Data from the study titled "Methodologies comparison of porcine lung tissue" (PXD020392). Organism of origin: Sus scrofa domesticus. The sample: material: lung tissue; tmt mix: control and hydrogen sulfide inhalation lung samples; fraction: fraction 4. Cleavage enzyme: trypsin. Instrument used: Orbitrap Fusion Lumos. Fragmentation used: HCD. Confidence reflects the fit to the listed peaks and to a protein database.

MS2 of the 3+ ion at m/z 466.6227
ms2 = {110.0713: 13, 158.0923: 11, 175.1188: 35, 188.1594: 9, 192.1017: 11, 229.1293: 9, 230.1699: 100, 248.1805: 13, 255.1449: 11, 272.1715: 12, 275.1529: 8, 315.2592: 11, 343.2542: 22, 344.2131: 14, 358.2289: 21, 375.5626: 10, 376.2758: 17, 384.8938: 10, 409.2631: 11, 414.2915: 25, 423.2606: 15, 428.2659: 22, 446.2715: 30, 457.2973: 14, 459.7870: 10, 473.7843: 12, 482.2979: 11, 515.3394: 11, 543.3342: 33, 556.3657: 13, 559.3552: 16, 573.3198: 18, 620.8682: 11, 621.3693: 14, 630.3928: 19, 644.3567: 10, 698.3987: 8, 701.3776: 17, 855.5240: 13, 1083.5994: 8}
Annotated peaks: y1-NH3 (158.0923), y1 (175.1188), whole tag (230.1699), y2-NH3 (255.1449), y2 (272.1715), a1 (315.2592), b1 (343.2542), b2 (414.2915), y5(2+) (428.2659), a3 (515.3394), b3 (543.3342), y5 (855.5240)
ID: [TMT6plex]-LAEPEK[TMT6plex]PR [99%]
Modifications: a TMT 6/10/11-plex tag on the N-terminus and a TMT 6/10/11-plex tag on K6
Formula: C57[13C]8H110N14[15N]2O17
Theoretical neutral mass: 1396.8444 Da
Error: +1.3 ppm
Explained intensity: 45%
Cleavages seen: 5 of 7
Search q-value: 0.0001
Neutral mass: 1396.846 Da